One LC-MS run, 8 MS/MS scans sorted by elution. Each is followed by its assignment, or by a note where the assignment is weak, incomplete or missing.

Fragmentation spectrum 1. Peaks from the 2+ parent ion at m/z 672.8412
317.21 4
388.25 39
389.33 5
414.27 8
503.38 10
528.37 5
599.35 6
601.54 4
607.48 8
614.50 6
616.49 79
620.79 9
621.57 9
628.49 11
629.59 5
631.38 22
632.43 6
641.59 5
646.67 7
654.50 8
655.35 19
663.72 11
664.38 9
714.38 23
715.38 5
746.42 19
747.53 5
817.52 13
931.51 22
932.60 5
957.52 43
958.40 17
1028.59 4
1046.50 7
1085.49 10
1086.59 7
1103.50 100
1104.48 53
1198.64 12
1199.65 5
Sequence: IKGDNADQDAGIK (prob. 70%); or LKGDNADQDAGIK (prob. 30%)
I/L variants: identical fragment masses.
Fragment matches (first sequence): y11 (1103.50), y12^2 (616.49), y11 M+1 (1104.48), b9 (957.52), y4 (388.25), b7 (714.38), y9 (931.51), y6 (631.38), y7 (746.42), b9 M+1 (958.40), y8 (817.52), b12 (1198.64), precursor-H2O^2 (663.72), y5 (503.38), b11 (1085.49), y12-H2O^2 (607.48), b4 (414.27), y10 (1046.50), b6 (599.35), y6 M+1 (632.43), y6-NH3 (614.50), y9 M+1 (932.60), b12 M+1 (1199.65), b5 (528.37), y7 M+1 (747.53), b7 M+1 (715.38), y4 M+1 (389.33), y3 (317.21)

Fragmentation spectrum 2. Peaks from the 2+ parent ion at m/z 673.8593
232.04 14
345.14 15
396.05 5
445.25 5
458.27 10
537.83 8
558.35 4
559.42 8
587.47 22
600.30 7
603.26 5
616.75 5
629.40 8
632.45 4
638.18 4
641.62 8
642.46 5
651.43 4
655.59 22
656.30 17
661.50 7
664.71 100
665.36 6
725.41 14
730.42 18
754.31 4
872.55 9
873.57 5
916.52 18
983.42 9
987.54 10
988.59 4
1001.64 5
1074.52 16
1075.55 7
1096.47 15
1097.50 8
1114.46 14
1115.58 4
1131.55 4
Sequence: ATVSDM(ox)GPLLLGR selected as M+1 (prob. 99%)
Fragment matches: precursor-H2O^2 (664.71), y11^2 (587.47), y10 (1074.52), y3 (345.14), b11-H2O (1096.47), b11 (1114.46), y7 (725.41), y2 (232.04), y4 (458.27), y9 (987.54), y8 (872.55), b10-H2O (983.42), y10^2 (537.83), b11-H2O M+1 (1097.50), y10 M+1 (1075.55), b10 (1001.64), y8 M+1 (873.57), b6-H2O (603.26), b11 M+1 (1115.58), y6-NH3 (651.43), y9 M+1 (988.59)

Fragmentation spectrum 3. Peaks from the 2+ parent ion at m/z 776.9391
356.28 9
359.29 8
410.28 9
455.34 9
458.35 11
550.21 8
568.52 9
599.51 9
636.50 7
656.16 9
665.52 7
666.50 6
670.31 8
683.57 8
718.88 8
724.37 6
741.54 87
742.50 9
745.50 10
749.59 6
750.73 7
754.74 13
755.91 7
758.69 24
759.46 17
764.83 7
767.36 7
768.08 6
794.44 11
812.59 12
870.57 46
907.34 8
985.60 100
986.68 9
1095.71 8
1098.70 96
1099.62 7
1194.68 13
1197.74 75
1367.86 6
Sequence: GQGIVLN(deam)EPSVVAIR (prob. 99%)
Fragment matches: y9 (985.60), y10 (1098.70), y7 (741.54), y11 (1197.74), y8 (870.57), b12 (1194.68), b8 (812.59), y4 (458.35), b8-H2O (794.44), y9 M+1 (986.68), b6 (568.52), b5 (455.34), y11^2 (599.51), b4 (356.28), y7 M+1 (742.50), y12^2 (656.16), y3 (359.29), y10^2 or b6-H2O (550.21), b11 (1095.71), b7 (683.57), y10 M+1 (1099.62), b7-H2O (665.52), y7-NH3 (724.37), precursor-H2O^2 (768.08), y13 (1367.86)

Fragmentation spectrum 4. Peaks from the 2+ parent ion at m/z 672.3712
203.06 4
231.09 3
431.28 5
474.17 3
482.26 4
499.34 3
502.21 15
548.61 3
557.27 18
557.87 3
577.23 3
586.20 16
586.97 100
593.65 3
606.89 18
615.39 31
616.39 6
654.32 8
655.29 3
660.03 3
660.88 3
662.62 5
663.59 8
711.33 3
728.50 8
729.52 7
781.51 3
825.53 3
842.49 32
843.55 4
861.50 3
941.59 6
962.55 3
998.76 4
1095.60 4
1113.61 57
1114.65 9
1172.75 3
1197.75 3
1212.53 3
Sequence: MVN(deam)GVNILANAVK (prob. 99%)
Fragment matches: y11 (1113.61), y8 (842.49), y6 (615.39), y12^2 (606.89), y11^2 (557.27), b5 or y5 (502.21), y11 M+1 (1114.65), y7 (728.50), precursor-H2O^2 (663.59), y9 (941.59), y4 (431.28), a2 (203.06), y8 M+1 (843.55), y11-H2O (1095.60), b7-H2O (711.33), a5 (474.17), b2 (231.09), b12 (1197.75)

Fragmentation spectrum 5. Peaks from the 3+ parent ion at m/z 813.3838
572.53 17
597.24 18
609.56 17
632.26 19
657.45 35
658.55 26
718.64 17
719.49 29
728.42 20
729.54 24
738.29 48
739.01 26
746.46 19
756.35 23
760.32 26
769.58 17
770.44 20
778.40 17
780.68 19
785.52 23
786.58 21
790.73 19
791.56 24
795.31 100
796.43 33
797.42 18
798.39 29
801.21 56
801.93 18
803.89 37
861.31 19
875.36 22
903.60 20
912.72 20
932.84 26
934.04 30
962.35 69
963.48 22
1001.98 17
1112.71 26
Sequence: QAGWLYGGGLSATNVSDYGTYEK selected as M+1 (prob. 60%)
Fragment matches: y8 (962.35), b15^2 (738.29), b6 (719.49), y6 (760.32), b15-H2O^2 (729.54), y7 (875.36), y8 M+1 (963.48), y5 (597.24)

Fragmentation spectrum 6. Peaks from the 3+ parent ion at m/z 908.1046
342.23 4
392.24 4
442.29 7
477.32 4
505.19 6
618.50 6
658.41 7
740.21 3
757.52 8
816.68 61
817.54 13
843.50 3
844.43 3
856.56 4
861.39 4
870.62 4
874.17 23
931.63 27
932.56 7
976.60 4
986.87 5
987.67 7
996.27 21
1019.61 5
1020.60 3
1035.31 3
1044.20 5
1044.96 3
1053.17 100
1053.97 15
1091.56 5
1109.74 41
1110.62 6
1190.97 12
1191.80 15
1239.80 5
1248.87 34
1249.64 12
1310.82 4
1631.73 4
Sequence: LLDYLNQ(deam)DDPNTYHYVVSEPLGR (prob. 75%); or LLDYLN(deam)QDDPNTYHYVVSEPLGR (prob. 20%)
The peaks do not settle the modification site.
Fragment matches (first sequence): y18^2 (1053.17), y14^2 (816.68), y19^2 (1109.74), y21^2 (1248.87), y16^2 (931.63), y15^2 (874.17), y17^2 (996.27), y20^2 (1190.97), y7 (757.52), y6 (658.41), y4 (442.29), b4 (505.19), b5 (618.50), y9 (1019.61), b9 (1091.56), y21-H2O^2 (1239.80), y18-H2O^2 (1044.20), y14 (1631.73), b8 (976.60), b7 (861.39), y22^3 (870.62), y8 (856.56), a4 (477.32), b3 (342.23), y19^3 (740.21), y9 M+1 (1020.60)

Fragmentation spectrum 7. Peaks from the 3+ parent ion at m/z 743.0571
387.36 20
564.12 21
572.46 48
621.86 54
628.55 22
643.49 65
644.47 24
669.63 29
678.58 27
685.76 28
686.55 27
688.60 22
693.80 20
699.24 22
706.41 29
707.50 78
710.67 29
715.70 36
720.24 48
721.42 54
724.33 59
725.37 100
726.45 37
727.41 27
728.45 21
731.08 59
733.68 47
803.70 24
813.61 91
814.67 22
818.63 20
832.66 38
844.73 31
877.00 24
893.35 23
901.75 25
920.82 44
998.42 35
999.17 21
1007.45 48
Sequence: VNPIDFENAEGNLGLANAVLR selected as M+1 (prob. 85%)
Fragment matches: y8 (813.61), b13^2 (707.50), y6 (643.49), y5 (572.46), y19^2 (1007.45), b18^2 (920.82), y16^2 (844.73), y14^2 (706.41), y6 M+1 (644.47), y8 M+1 (814.67), y3 (387.36)

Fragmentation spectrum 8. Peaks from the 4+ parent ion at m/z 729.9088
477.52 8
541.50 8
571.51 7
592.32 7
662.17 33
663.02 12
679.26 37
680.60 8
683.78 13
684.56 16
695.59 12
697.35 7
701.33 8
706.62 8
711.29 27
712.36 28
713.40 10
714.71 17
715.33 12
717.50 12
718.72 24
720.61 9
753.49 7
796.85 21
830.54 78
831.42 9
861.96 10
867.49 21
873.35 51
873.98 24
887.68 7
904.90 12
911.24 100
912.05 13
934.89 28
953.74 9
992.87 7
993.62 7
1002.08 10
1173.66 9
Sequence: IAIETMDGVLVHSLLGALKPGDIPAEVR selected as M+2 (prob. 99%)
Fragment matches: y26^3 (911.24), y24^3 (830.54), y25^3 (873.35), y13^2 (662.17), y27^3 (934.89), y14^2 (718.72), b15^2 or y23^3 (796.85), y21^3 (714.71), y6 (684.56), b13^2 (683.78), y20^3 (695.59), y9 (953.74), y9^2 (477.52), y10^2 (541.50), y5 (571.51)

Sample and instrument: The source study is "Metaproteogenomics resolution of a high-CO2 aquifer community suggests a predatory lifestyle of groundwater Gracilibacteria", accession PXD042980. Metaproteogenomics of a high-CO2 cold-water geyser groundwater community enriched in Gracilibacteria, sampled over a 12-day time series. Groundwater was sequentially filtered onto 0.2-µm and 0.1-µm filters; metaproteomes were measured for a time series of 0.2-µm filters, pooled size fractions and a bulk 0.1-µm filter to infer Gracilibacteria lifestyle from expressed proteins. Filter protein extraction (SDS, sonication, TCA precipitation), SDS-PAGE with ten gel slices per lane, in-gel trypsin digestion; C18 nanoLC (82 min gradient) on LTQ Orbitrap Elite, CID top 20 DDA. Sample details: organism: groundwater microbial community; material: filtered groundwater biomass; setting: high-CO2 cold-water geyser groundwater; extract: SDS protein extract, in-gel tryptic digest. Protease used: trypsin. MS2 spectra: CID, acquired on LTQ Orbitrap Elite. MS2 resolution: low (0.5 m/z tolerance).